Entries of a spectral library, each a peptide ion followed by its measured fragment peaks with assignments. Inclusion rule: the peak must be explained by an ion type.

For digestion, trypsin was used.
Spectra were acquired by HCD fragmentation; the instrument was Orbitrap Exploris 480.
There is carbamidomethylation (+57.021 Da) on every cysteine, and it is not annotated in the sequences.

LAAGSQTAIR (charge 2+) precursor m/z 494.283
- 129.065|7 <int AG>
- 157.132|49 <a2>
- 175.117|10 <y1>
- 185.127|50 <b2>
- 329.188|8 <y6-H2O^2+>
- 359.239|5 <y3>
- 393.215|8 <y8-H2O^2+>
- 460.283|16 <y4>
- 485.761|42 <precursor-NH3^2+>
- 588.342|15 <y5>
- 675.372|13 <y6>
- 714.383|4 <y7-H2O>
- 732.393|52 <y7>
- 803.429|100 <y8>
- 874.465|37 <y9>
Confidence: 99%

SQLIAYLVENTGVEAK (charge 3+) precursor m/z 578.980
- 129.101|39 <y1-H2O>
- 136.074|100 <imm. Y>
- 147.112|26 <y1>
- 185.165|22 <int LV-CO>
- 201.122|37 <y2-NH3>
- 213.159|25 <int LV>
- 218.147|41 <y2>
- 229.117|34 <int VE>
- 347.190|22 <y3>
- 447.257|25 <int AYLV>
- 495.282|22 <b5-H2O>
- 503.282|27 <y5>
- 513.301|30 <b5>
- 676.360|70 <b6>
- 701.341|46 <y7-NH3>
- 718.370|74 <y7>
- 789.444|42 <b7>
- 847.407|86 <y8>
- 946.475|61 <y9>
Confidence: 98%

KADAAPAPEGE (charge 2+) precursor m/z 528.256
- 130.049|12 <y1-H2O>
- 148.059|29 <y1>
- 169.095|3 <int AP>
- 187.070|17 <y2-H2O>
- 199.106|15 <int PE-CO>
- 205.080|54 <y2>
- 227.100|44 <int PE>
- 258.106|3 <int ADA>
- 277.649|3 <b6^2+>
- 284.122|17 <int PEG>
- 313.167|3 <b7^2+>
- 315.164|5 <b3>
- 316.111|4 <y3-H2O>
- 329.142|3 <int ADAA>
- 334.122|6 <y3>
- 386.196|6 <b4>
- 395.188|4 <int PAPE>
- 413.162|16 <y4-H2O>
- 429.243|6 <a5>
- 431.173|72 <y4>
- 439.227|3 <b5-H2O>
- 457.237|31 <b5>
- 502.209|5 <y5>
- 554.286|7 <b6>
- 597.329|13 <a7>
- 599.261|11 <y6>
- 607.313|5 <b7-H2O>
- 625.324|100 <b7>
- 823.422|4 <a9>
- 851.417|29 <b9>
- 908.439|8 <b10>
Confidence: 99%

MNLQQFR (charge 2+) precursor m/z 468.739
- 175.117|40 <y1>
- 229.062|17 <b2-NH3>
- 246.089|78 <b2>
- 322.185|20 <y2>
- 450.242|49 <y3>
- 561.271|20 <y4-NH3>
- 578.300|82 <y4>
- 597.280|50 <b5-H2O>
- 691.381|100 <y5>
- 788.405|24 <y6-NH3>
- 805.424|72 <y6>
Confidence: 99%